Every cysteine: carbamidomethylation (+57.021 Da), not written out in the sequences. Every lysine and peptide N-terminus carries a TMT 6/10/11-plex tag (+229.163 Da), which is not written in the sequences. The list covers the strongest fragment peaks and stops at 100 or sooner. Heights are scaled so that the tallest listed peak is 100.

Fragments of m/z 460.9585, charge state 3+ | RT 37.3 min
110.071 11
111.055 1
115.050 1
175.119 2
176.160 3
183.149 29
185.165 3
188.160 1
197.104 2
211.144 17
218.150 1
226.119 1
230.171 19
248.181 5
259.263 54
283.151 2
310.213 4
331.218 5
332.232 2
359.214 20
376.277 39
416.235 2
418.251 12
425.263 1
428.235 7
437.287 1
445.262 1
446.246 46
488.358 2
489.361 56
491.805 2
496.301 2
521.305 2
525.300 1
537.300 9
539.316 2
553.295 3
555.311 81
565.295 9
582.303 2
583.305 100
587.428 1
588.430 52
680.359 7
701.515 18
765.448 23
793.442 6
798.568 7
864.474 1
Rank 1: ESHPLVLK
Probability correct: 99%
Calculated monoisotopic mass: 1379.8542 Da
Precursor error: -0.4 ppm
Explained intensity: 84%
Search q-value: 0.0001
From protein: Putative phosphoesterase YjcG (yjcG, O31629)
Species: Bacillus subtilis
Precursor neutral mass: 1379.854 Da
Order not shown by the fragments: none
Fragment assignments: 376.28 is y1; 489.36 is y2; 588.43 is y3; 701.52 is y4; 798.57 is y5; 359.21 is b1; 446.25 is b2; 583.31 is b3; 680.36 is b4; 793.44 is b5; 428.24 is b2-H2O; 565.30 is b3-H2O; 283.15 is b3-H2O(2+); 331.22 is a1; 418.25 is a2; 555.31 is a3; 765.45 is a5; 183.15 is PL-CO internal; 211.14 is PL internal; 310.21 is PLV internal; 110.07 is H immonium; 230.17 is tag ion

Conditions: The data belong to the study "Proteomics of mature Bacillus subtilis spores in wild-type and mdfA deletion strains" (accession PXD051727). Species sampled: Bacillus subtilis PY79. Experimental condition: strain: PY79; material: mature spores; extract: high pH reversed-phase peptide fraction; fraction: 4. Proteolysis: trypsin. Instrument for these spectra: Orbitrap Fusion.